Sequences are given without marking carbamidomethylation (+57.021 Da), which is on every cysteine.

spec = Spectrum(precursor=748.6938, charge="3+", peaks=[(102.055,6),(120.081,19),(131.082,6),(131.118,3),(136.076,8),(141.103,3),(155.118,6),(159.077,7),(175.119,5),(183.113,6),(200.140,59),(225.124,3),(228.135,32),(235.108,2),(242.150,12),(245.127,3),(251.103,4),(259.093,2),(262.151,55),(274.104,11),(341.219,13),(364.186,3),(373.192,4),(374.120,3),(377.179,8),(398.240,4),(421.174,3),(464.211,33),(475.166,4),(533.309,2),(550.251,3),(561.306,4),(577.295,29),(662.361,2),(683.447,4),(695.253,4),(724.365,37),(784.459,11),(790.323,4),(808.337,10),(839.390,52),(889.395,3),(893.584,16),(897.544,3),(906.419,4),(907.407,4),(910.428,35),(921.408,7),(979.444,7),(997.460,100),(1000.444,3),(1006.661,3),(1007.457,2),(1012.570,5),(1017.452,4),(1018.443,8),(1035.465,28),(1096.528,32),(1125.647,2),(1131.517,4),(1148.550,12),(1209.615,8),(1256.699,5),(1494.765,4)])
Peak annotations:
y1 +R: 175.119
y2 +S: 262.151
y3 +D: 377.179
y4 +S: 464.211
y5 +I: 577.295
y6 +F: 724.365
y7 +D: 839.390
y8 +A: 910.428
y9 +S: 997.460
y10 +V: 1096.528
y11 +L: 1209.615
b2 +NI: 228.135
b3 +L: 341.219
b4 +G: 398.240
b5 +Y: 561.306
b8 +TDE: 906.419
b9 +E: 1035.465
b10 +L: 1148.550
y2-NH3: 245.127
y9-H2O: 979.444
b8-NH3: 889.395
b9-H2O: 1017.452
b9-NH3: 1018.443
b10-NH3: 1131.517
a2: 200.140
a5: 533.309
int SA-CO: 131.082
int SA: 159.077
int EE: 259.093
int SAD: 274.104
int DEE: 374.120
int SADF: 421.174
int TDEE: 475.166
E immonium: 102.055
F immonium: 120.081
Y immonium: 136.076
Sequence: NILGYTDEELVSADFISDSR, probability 99%
Elemental formula: C97H150N24O37; Backbone bonds with an ion: 16 of 19; Source protein: Glyceraldehyde-3-phosphate dehydrogenase, glycosomal (P22512); Taxon: Trypanosoma brucei; Neutral mass: 2243.060 Da

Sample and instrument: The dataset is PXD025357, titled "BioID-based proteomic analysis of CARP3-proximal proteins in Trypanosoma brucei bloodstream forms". Sample: Trypanosoma brucei. Enzyme: trypsin. Data acquired on Q Exactive. Fragment peaks have been charge-reduced to 1+ wherever their charge could be determined.